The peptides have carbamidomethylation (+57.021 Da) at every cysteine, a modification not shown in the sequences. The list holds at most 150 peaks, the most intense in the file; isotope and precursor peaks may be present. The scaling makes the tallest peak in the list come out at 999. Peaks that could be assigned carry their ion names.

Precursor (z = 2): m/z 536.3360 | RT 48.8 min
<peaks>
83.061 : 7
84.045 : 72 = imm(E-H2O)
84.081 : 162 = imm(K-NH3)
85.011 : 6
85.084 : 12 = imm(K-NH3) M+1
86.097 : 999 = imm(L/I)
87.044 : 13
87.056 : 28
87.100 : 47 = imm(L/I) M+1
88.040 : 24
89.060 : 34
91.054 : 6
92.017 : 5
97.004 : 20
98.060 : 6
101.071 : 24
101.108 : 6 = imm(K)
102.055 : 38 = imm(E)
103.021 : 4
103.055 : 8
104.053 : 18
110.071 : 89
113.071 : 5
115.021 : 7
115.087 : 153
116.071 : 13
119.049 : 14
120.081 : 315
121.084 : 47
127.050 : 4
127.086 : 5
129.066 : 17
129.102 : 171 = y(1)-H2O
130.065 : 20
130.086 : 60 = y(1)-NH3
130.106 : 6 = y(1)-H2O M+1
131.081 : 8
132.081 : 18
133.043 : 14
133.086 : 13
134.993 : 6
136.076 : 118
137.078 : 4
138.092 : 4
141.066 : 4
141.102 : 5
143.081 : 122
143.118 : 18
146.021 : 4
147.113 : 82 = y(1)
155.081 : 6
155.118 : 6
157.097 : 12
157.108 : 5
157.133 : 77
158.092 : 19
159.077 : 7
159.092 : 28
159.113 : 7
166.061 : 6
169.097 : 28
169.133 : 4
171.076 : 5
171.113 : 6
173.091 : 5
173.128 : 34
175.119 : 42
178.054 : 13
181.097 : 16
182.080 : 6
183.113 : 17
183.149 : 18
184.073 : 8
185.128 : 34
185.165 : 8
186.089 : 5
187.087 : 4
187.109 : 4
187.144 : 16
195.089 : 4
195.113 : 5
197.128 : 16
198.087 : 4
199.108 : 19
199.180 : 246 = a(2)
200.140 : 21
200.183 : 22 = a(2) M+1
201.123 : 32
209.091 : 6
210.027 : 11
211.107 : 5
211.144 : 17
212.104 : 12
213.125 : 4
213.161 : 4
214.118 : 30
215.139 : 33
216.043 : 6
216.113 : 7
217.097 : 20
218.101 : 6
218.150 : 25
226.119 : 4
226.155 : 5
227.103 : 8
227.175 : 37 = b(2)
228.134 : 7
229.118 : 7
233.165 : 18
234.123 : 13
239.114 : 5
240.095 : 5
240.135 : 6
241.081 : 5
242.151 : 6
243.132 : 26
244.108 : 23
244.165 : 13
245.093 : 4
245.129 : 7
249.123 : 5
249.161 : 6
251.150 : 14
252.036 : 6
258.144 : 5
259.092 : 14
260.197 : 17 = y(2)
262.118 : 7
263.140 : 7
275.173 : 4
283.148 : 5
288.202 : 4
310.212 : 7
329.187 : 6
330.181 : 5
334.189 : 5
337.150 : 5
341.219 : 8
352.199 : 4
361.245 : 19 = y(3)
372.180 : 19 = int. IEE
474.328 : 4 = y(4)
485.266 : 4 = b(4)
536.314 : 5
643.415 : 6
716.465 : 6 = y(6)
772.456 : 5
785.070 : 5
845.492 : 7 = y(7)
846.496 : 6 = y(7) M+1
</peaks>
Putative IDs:
1. IIEEILTLK, 90%
Elemental formula: C50H90N10O15
Monoisotopic mass: 1070.6587 Da
Precursor error: -1.2 ppm
Cleavages seen: 7 of 8
Precursor neutral mass: 1070.657 Da
Residues the ladder does not order: none

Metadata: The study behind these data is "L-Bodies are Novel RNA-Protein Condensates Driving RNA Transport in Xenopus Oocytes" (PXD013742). Species sampled: Xenopus laevis. The study isolates L-bodies, RNA-protein condensates involved in RNA localization in Xenopus oocytes, and characterizes their proteome. Cross-linked stage II oocyte lysate was separated by size-exclusion chromatography, and void-volume fraction pools were immunoprecipitated with antibodies against an hnRNP protein or Staufen, or with control IgG, for LC-MS/MS. Sample details: material: oocyte lysate, cross-linked, size-exclusion void-volume fractions; time: stage II oocyte. The peptides come from proteins digested with trypsin. Instrument = Q Exactive.